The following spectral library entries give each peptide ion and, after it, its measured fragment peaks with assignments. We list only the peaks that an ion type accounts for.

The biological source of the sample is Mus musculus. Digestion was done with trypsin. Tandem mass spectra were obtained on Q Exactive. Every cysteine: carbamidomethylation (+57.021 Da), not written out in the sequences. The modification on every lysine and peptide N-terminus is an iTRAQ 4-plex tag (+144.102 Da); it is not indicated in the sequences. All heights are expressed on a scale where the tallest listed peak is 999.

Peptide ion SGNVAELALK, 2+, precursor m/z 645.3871
145.108 402 cleaved tag
232.141 153 b1
291.215 999 y1
403.205 209 b3
404.299 194 y2
474.279 139 a4
475.336 149 y3
502.274 132 b4
573.310 91 b5
588.421 104 y4
702.354 191 b6
717.464 63 y5
788.503 135 y6
815.435 93 b7
Assignment confidence: secure

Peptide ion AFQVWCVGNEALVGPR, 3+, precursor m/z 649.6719
120.081 266 F immonium
133.043 176 C(cam) immonium
145.108 191 cleaved tag
158.092 53 y1-NH3
159.092 643 W immonium
175.119 287 y1
216.146 81 b1
244.093 62 internal NE
255.145 108 y2-NH3
272.172 67 y2
301.113 68 internal GNE
312.167 139 y3-NH3
329.193 299 y3
363.215 114 b2
411.236 72 y4-NH3
428.261 245 y4
463.280 128 a3
491.274 993 b3
541.345 177 y5
562.348 132 a4
590.342 999 b4
612.383 386 y6
741.424 150 y7
776.421 139 b5
855.469 174 y8
895.463 148 y9-NH3
908.461 47 a6
912.490 753 y9
936.452 127 b6
994.540 52 y10-NH3
1011.558 306 y10
1171.589 128 y11
Assignment confidence: secure